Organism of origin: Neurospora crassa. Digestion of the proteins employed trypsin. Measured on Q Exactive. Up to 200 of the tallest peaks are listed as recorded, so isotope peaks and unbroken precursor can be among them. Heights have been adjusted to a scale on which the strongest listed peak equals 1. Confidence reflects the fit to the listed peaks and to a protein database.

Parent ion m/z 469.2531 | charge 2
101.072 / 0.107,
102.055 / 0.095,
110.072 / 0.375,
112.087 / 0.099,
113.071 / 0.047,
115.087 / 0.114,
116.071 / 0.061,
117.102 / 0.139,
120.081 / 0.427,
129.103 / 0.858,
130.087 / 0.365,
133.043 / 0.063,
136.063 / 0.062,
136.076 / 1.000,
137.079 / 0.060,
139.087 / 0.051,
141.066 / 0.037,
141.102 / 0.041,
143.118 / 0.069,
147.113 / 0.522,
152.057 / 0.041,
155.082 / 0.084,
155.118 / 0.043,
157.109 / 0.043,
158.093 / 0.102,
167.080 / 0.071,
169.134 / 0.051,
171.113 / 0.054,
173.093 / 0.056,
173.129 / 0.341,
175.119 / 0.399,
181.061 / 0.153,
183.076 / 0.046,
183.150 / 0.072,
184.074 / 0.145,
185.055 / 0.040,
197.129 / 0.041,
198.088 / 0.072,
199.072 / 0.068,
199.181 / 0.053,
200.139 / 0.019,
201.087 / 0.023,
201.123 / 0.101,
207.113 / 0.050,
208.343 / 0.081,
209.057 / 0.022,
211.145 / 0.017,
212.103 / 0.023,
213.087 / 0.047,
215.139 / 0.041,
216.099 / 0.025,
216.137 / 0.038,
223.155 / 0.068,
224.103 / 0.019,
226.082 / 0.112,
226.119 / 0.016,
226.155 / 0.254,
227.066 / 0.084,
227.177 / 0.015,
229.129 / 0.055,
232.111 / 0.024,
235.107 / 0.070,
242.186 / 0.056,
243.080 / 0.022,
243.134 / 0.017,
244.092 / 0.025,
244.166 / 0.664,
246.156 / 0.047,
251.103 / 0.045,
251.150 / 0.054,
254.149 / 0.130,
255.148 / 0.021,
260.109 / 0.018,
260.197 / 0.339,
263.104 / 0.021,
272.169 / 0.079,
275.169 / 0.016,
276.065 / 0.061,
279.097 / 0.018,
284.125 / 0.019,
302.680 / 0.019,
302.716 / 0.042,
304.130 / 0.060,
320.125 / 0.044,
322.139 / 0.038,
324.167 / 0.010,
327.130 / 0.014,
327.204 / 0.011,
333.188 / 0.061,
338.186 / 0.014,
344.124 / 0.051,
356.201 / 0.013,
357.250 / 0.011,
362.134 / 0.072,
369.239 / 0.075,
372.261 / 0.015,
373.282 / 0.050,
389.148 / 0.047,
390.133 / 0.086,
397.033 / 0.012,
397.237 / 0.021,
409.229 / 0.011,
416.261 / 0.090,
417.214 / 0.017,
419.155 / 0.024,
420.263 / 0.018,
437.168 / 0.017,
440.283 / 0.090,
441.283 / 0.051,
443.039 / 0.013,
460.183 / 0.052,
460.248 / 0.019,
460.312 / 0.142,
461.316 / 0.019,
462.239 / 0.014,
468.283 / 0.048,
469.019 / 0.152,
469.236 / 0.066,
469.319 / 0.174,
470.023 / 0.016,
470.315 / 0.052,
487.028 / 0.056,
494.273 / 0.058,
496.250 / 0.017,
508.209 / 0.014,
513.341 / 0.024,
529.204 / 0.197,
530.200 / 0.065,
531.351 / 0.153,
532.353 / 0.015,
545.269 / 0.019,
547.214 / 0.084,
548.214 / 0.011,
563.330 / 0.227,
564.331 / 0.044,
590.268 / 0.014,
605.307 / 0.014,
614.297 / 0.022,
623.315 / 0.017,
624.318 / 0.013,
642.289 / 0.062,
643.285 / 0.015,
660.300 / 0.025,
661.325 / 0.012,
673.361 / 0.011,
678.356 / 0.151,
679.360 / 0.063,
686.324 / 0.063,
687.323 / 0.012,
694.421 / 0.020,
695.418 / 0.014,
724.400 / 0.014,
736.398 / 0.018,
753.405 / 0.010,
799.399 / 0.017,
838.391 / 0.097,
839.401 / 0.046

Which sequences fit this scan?
1) QDYASILK [near certain]

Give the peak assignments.
a1 101.072
y1-H2O 129.103
y1-NH3 130.087
immonium Y 136.076
immonium Y+i 137.079
y1 147.113
a2 216.099
b2-H2O 226.082
b2-NH3 227.066
y2-H2O 242.186
b2 244.092
y2 260.197
int(YAS-H2O) 304.130
int(YAS) 322.139
y3 373.282
b3-H2O 389.148
b3-NH3 390.133
int(DYAS) 437.168
b4-H2O 460.183
prec-H2O^2 460.248
y4 460.312
y4+i 461.316
y5-H2O 513.341
y5 531.351
y5+i 532.353
b5-H2O 547.214
b5-H2O+i 548.214
b6-H2O 660.300
y6 694.421
y6+i 695.418

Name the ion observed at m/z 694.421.
m/z 694.421: y6, the last 6 residues (YASILK), charge 1+.

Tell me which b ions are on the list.
b2.

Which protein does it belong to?
Elongation factor 1-gamma (NCU03826, Q7S7R7), residues 88 to 95.

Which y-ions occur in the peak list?
y1, y2, y3, y4, y5 and y6.